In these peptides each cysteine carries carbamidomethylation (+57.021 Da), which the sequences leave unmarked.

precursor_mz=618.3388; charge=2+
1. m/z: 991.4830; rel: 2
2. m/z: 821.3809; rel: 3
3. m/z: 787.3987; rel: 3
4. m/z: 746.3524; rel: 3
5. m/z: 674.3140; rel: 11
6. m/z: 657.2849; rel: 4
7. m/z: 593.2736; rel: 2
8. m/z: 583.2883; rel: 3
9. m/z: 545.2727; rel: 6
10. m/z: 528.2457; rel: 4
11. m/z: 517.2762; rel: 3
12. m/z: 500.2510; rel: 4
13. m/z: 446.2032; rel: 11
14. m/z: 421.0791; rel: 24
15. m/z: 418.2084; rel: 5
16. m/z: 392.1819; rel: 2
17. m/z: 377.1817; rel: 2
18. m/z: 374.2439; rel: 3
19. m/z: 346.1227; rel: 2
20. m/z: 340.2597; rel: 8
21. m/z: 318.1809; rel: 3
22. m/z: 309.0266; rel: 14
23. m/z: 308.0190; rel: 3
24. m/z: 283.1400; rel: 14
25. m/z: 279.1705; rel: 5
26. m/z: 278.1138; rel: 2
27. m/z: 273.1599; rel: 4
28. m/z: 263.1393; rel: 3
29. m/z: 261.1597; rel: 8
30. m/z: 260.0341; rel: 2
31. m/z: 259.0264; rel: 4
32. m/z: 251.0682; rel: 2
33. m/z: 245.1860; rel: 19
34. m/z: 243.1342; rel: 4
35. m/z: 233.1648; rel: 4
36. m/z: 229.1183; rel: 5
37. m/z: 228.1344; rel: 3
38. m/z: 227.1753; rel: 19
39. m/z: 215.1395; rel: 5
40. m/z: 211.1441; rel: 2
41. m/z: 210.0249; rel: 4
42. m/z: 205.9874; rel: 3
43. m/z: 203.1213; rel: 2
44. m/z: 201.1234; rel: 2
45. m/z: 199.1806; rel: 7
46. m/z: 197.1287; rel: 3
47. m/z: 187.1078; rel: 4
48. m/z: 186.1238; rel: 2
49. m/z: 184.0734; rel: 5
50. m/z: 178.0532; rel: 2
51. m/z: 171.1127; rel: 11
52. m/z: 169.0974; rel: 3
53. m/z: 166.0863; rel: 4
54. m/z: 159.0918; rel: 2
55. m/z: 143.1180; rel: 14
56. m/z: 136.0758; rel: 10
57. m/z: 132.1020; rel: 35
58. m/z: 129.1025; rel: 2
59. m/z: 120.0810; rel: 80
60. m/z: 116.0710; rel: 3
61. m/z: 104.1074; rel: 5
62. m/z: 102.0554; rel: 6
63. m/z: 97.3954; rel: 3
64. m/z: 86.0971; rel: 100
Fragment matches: y1 at 132.1020, y2 at 245.1860, b2 at 171.1127, b3 at 318.1809, b9 at 991.4830, y2-H2O at 227.1753, b6-NH3 at 583.2883, b7-NH3 at 746.3524, a2 at 143.1180, PA internal at 169.0974, VE-CO internal at 201.1234, EL-CO internal at 215.1395, VE internal at 229.1183, LF-CO internal at 233.1648, EL internal at 243.1342, LF internal at 261.1597, YV internal at 263.1393, NY internal at 278.1138, PAN internal at 283.1400, NYV internal at 377.1817, YVE internal at 392.1819, PANY internal at 446.2032, PANYV internal at 545.2727, PANYVE internal at 674.3140, imm(L/I) at 86.0971, imm(E) at 102.0554, imm(F) at 120.0810, imm(Y) at 136.0758
Proposed peptide: GLFPANYVELI (30%)

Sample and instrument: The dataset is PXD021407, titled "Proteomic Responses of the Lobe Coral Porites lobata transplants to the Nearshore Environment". The origin of the sample is Porites lobata. Recorded for this sample: material: coral fragment; extract: host S9 post-mitochondrial protein fraction, tryptic digest. The protein sample was treated with trypsin for digestion. Fragment spectra were generated by HCD and measured on Q Exactive.